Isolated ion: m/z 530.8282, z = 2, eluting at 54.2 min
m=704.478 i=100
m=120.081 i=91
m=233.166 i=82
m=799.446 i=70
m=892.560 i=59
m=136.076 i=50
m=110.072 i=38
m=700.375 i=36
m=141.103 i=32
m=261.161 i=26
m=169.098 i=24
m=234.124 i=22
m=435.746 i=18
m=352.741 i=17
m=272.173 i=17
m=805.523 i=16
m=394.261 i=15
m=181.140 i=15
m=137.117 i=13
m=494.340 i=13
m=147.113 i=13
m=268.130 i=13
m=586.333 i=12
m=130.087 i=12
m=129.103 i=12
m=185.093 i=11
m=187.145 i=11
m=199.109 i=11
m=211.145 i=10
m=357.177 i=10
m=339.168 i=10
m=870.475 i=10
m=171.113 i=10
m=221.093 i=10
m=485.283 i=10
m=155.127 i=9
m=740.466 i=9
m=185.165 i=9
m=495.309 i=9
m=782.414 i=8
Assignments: y1 = 181.14; y4 = 494.34; y6 = 704.48; y6++ = 352.74; y7 = 805.52; y8 = 892.56; y9++ = 495.31; b2 = 169.10; b4 = 357.18; y7-H2O++ = 394.26; b4-H2O = 339.17; a2 = 141.10
Possible peptides:
  APSTPLLTVR[Label:13C(6)], probability 99%
PTMs: a heavy SILAC label on R10; Monoisotopic mass: 1059.6384 Da; Share of listed intensity explained: 33%; Backbone bonds with an ion: 6 of 9; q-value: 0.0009; Source protein: Eukaryotic translation initiation factor 2A (EIF2A, Q9BY44); Position in protein: 2-11; Protein's organism: Homo sapiens; Neutral mass: 1059.642 Da

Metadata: The sample was prepared from Homo sapiens. Protease used: trypsin. How were the spectra acquired? On Q Exactive, using HCD.